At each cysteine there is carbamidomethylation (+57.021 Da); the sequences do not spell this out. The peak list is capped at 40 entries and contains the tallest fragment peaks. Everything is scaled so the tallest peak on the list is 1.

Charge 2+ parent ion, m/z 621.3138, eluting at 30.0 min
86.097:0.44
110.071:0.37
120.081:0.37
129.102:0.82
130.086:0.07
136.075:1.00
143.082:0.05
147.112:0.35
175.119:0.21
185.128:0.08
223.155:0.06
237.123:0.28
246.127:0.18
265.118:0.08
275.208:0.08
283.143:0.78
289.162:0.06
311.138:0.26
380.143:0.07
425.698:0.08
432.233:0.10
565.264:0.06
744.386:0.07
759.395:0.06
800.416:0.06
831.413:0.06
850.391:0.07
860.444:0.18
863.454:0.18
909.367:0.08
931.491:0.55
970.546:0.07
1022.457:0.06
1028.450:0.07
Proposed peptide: YFATSAYYKK
Chance of being right: 0.99
Mods: none
Elemental formula: C61H84N12O16
Theoretical neutral mass: 1240.6128 Da
Precursor error: +0.2 ppm
Bonds covered: 5 of 9
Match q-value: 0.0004
Protein's organism: Nasonia vitripennis
Neutral mass: 1240.613 Da
Order not shown by the fragments: Y1-F2, S5-Y8
Fragment ions:
  147.112 y1
  275.208 y2
  759.395 y6
  860.444 y7
  931.491 y8
  311.138 b2
  129.102 y1-H2O
  130.086 y1-NH3
  283.143 a2
  120.081 imm(F)
  136.075 imm(Y)

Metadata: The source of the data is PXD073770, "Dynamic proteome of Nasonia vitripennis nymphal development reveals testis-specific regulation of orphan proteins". Material from Nasonia vitripennis was analysed. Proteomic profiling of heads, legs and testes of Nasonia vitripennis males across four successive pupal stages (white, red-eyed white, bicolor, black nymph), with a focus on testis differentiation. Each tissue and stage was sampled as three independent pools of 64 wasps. Protease: trypsin. Recorded on Q Exactive HF.